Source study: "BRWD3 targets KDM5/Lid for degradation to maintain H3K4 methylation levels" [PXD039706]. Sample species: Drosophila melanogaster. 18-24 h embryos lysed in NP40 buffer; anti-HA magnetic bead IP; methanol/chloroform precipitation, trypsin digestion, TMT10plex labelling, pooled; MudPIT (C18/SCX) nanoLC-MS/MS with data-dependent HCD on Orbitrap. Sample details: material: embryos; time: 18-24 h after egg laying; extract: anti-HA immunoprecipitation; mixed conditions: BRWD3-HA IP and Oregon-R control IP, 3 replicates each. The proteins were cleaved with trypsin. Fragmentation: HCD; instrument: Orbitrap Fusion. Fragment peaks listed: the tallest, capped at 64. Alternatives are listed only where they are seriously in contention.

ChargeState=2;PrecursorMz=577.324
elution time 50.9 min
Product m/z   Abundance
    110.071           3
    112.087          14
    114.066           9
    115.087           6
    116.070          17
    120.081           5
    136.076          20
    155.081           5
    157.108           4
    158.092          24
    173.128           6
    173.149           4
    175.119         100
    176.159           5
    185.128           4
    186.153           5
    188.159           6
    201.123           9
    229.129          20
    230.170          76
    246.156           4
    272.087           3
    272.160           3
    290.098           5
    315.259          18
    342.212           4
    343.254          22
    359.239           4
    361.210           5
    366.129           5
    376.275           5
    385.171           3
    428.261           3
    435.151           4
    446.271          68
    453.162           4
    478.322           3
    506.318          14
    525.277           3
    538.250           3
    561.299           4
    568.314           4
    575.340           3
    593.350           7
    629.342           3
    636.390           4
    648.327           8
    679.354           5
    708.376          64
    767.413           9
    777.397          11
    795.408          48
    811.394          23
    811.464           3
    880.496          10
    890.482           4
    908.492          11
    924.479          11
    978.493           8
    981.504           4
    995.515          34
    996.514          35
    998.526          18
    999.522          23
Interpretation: [+229.1629]-LYSDSLAR, probability 99%
Elemental formula: C48[13C]4H85N12[15N]O16
Calculated monoisotopic mass: 1152.6342 Da
Annotated peaks: y1 175.119, cleaved tag 230.170, y4 446.271, b4 708.376, b5 795.408, y1-NH3 158.092, y7 811.394, b1 343.254, immonium Y 136.076, y2-NH3 229.129, a1 315.259, b2 506.318, immonium R-NH3 112.087, b5-H2O 777.397, b6 908.492, a6 880.496, int(SL) 201.123, a5 767.413, y6 648.327, b3 593.350, int(SL-CO) 173.128, int(YSD) 366.129, int(SDS) 290.098, y2 246.156, int(LA) 185.128, y3-NH3 342.212, y3 359.239, int(YSDS) 453.162, b6-H2O 890.482, y5 561.299, precursor-H2O^2 568.314, y1-H2O 157.108, b3-H2O 575.340, a2 478.322, int(SLA) 272.160, y4-H2O 428.261, int(SDS-H2O) 272.087